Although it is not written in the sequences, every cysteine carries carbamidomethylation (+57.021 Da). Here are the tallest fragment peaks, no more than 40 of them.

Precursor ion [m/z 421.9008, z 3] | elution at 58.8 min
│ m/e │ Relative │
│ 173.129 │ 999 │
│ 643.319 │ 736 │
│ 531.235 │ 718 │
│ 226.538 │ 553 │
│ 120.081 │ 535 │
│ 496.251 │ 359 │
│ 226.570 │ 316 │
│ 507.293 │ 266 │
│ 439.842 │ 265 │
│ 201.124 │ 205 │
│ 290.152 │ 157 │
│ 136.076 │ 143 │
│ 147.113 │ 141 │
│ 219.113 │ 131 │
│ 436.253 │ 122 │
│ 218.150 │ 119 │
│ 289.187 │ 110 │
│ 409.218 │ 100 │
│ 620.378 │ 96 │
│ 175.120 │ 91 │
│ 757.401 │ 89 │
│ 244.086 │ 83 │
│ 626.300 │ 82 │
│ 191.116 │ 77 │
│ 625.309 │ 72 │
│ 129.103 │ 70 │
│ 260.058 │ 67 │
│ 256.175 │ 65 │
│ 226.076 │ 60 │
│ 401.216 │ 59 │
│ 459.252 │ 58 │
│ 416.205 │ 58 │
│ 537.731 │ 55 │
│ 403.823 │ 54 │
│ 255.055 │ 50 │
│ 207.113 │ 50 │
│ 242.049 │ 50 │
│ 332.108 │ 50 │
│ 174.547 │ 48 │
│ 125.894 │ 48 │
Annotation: y1 +K (147.113) | y2 +A (218.150) | y3 +A (289.187) | y4 +F (436.253) | y5 +A (507.293) | y6 +L (620.378) | b2 +RV (256.175) | b3 +C (416.205) | b4 +D (531.235) | b6 +LL (757.401) | y1-H2O (129.103) | y2-NH3 (201.124) | y9-NH3^2 (496.251) | b2-NH3^2 (120.081) | int. AF-CO (191.116) | int. AF (219.113) | int. AFA (290.152)
Best match: RVCDLLAFAAK
Match probability: 0.99
Precursor error: +0.0 ppm | Matched intensity: 45% | Bond coverage: 9 of 10 | Protein match: Glyceraldehyde-3-phosphate dehydrogenase (FOMPIDRAFT_1024445, S8FB90) | Order not fixed by the main ion series: R1-V2

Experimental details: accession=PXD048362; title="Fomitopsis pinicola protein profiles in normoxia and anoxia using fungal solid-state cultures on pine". Species: Fomitopsis pinicola. The peptides result from digestion with trypsin. The experiment used Orbitrap Exploris 480 as its mass spectrometer.